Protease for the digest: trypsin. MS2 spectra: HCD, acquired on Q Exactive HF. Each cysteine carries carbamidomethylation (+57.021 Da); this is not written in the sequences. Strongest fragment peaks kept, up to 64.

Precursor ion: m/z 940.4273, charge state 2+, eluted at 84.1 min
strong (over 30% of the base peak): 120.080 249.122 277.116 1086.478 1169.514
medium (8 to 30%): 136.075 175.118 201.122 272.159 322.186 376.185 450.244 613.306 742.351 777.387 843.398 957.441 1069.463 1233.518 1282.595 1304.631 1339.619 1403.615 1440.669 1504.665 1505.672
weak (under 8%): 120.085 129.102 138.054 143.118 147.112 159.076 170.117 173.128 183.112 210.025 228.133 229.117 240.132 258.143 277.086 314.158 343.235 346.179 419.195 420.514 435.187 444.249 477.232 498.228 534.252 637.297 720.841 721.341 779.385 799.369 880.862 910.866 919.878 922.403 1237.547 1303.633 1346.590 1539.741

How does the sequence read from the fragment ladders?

At charge 2+, a precursor m/z of 940.4273 gives a neutral mass of 1878.840 Da.

Take water plus a proton (19.018) as the start and read the y series from the C-terminus:
y1 175.118: +156.100 = R
y2 322.186: +147.068 = F
y3 450.244: +128.058 = Q
y4 613.306: +163.062 = Y
y5 742.351: +129.045 = E
y6 843.398: +101.047 = T
y7 957.441: +114.043 = N
y8 1086.478: +129.037 = E
y9 1233.518: +147.040 = M(+15.99)
y10 1346.590: +113.072 = L/I
y11 1403.615: +57.025 = G
y12 1504.665: +101.050 = T
The gap from the last y ion to the whole peptide (MH+) is 375.18, which corresponds to a gap of unknown composition

Reading from the N-terminal end, the b series starts at a proton (1.007):
b2 277.116: +276.109 = a gap, perhaps E + F
b3 376.185: +99.069 = V
b4 477.232: +101.047 = T
b5 534.252: +57.020 = G

Together the steps give <gap 276.109>VTGLM[Oxidation]ENTEYQFR, with each open stretch written as its mass. I and L are not distinguished.

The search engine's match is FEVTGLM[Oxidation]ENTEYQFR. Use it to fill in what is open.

Gap 276.109 -> FE (276.111)
The whole peptide comes to 1878.846 Da, against 1878.840 measured.

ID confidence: 99%
Marked peaks:
175.118 → y1
322.186 → y2
450.244 → y3
613.306 → y4
742.351 → y5
843.398 → y6
957.441 → y7
1086.478 → y8
1233.518 → y9
1346.590 → y10
1403.615 → y11
1504.665 → y12
277.116 → b2
376.185 → b3
477.232 → b4
534.252 → b5
1069.463 → y8-17
1169.514 → y9-64
1282.595 → y10-64
1339.619 → y11-64
1440.669 → y12-64
1539.741 → y13-64
249.122 → a2
159.076 → internal TG
173.128 → internal VT-28
183.112 → internal VT-18
201.122 → internal VT
229.117 → internal EV
240.132 → internal VTG-18
258.143 → internal VTG
272.159 → internal TGL
277.086 → internal M[Oxidation]E
419.195 → internal TGLM[Oxidation]
120.080 → imm(F)
136.075 → imm(Y)
1505.672 → y12+i